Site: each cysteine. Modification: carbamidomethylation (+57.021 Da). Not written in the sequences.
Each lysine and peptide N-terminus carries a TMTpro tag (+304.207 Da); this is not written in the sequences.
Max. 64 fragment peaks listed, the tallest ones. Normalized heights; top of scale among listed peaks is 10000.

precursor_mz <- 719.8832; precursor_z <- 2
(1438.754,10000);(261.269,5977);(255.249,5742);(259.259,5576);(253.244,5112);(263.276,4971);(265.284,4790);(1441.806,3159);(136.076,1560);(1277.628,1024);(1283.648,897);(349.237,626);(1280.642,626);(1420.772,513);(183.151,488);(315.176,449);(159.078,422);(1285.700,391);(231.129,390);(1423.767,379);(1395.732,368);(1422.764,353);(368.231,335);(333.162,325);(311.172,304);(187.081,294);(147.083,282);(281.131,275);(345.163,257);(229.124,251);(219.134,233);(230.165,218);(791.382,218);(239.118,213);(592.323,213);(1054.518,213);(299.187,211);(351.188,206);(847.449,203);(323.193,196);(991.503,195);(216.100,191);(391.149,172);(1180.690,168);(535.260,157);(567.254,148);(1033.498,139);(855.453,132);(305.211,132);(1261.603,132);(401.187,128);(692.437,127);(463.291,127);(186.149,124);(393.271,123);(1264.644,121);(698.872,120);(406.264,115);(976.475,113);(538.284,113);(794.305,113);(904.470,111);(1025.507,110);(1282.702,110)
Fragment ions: y7 = 847.449 | y8 = 976.475 | y9 = 1033.498 | b1 = 406.264 | b2 = 463.291 | b3 = 592.323 | b7 = 1054.518 | b9 = 1264.644 | y3-NH3 = 368.231 | p = 1438.754 | Imm-Y = 136.076
Peptide candidates:
* TGEQYGNPIR	0.55
* something else	0.45

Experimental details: Species of origin: Cricetulus griseus. Sample conditions: run type: fraction series; strain: CHO-K1 GS; material: cells; extract: tryptic peptides, high pH reversed-phase fraction; fraction: fraction 2. Proteolytic enzyme: trypsin. Acquired on timsTOF Pro.